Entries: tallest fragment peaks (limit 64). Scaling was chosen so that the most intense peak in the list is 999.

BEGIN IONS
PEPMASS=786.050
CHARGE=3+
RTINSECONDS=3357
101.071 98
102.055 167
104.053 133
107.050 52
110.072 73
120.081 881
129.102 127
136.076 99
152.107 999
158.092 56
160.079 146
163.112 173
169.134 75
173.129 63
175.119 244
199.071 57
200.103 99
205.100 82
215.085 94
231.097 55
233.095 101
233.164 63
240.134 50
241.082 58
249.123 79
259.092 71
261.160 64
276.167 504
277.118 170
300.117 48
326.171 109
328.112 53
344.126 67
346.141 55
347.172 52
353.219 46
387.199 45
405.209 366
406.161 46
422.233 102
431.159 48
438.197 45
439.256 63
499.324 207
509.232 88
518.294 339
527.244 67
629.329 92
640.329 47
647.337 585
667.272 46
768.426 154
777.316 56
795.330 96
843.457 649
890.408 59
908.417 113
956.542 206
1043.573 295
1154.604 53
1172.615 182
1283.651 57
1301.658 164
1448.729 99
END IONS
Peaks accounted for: 101.071 Imm-Q; 102.055 Imm-E; 104.053 Imm-M; 120.081 Imm-F; 158.092 y1-NH3; 175.119 y1; 200.103 internal AQ; 205.100 a2; 215.085 b2-H2O; 231.097 internal TE; 233.095 b2; 233.164 internal LF-CO; 241.082 internal EE-H2O; 249.123 internal FE-CO; 259.092 internal EE; 261.160 internal LF; 276.167 y2; 277.118 internal FE; 326.171 internal K(+68.03)E; 344.126 b3-H2O; 347.172 internal FAQ; 387.199 y3-H2O; 405.209 y3; 406.161 internal FEE; 422.233 y6(2+); 431.159 b4-H2O; 439.256 internal LK(+68.03)E; 518.294 y4; 629.329 y5-H2O; 647.337 y5; 667.272 b6; 777.316 b7-H2O; 795.330 b7; 843.457 y6; 890.408 b8-H2O; 908.417 b8; 956.542 y7; 1043.573 y8; 1154.604 y9-H2O; 1172.615 y9; 1283.651 y10-H2O; 1301.658 y10; 1448.729 y11
Candidate sequences:
#1 MTESFAQLFEESLK(+68.03)EIETR (prob. 0.90)
Elemental formula: C104H162N24O36S; Share of listed intensity explained: 72%; Backbone bonds with an ion: 14 of 18; Source protein: Small ribosomal subunit protein bS1 (rpsA, P0AG69); Organism: Escherichia coli; Order not fixed by the main ion series: M1-T2, E3-A6

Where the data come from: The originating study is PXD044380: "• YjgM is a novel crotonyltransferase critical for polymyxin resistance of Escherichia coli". Sample origin: Escherichia coli. Enzyme used for proteolysis: trypsin. For these measurements the instrument was Q Exactive and fragmentation was done by HCD.